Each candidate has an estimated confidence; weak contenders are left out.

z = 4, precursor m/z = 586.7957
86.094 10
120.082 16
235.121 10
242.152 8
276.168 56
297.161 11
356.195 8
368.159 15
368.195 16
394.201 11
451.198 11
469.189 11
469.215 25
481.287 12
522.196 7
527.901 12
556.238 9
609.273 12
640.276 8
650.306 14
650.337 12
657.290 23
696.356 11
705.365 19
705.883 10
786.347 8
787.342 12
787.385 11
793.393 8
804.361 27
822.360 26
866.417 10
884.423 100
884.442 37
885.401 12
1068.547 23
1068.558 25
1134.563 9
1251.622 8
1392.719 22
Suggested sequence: EQQTSTFLGNGIAIPHGTTDTR [90%]
Elemental formula: C99H158N30O36 | Precursor error: +3.5 ppm | Bond coverage: 8 of 21 | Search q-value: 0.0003 | Source protein: Multiphosphoryl transfer protein (fruB, P69812) | Species: Escherichia coli | Measured neutral mass: 2343.154 Da | Residues whose order the peaks leave open: E1-Q2, Q3-F7, G9-I12, A13-I14, G17-D20, T21-R22
Fragment annotation: 86.094 is L/I immonium | 120.082 is F immonium | 235.121 is int PH | 242.152 is int GIA | 276.168 is y2 | 356.195 is int NGIA | 368.159 is b3-18 | 556.238 is b5-18 | 650.306 is y6 | 657.290 is b6-18 | 696.356 is y20(3+) | 705.365 is y14(2+) | 787.385 is y7 | 804.361 is b7-18 | 822.360 is b7 | 866.417 is y8-18 | 884.423 is y8 | 1068.547 is y10

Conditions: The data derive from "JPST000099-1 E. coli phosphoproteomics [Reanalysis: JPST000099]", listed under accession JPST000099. This one is from Escherichia coli. Recorded for this sample: extract: phosphopeptide enrichment. Digest: trypsin. Instrument for these spectra: TripleTOF 5600.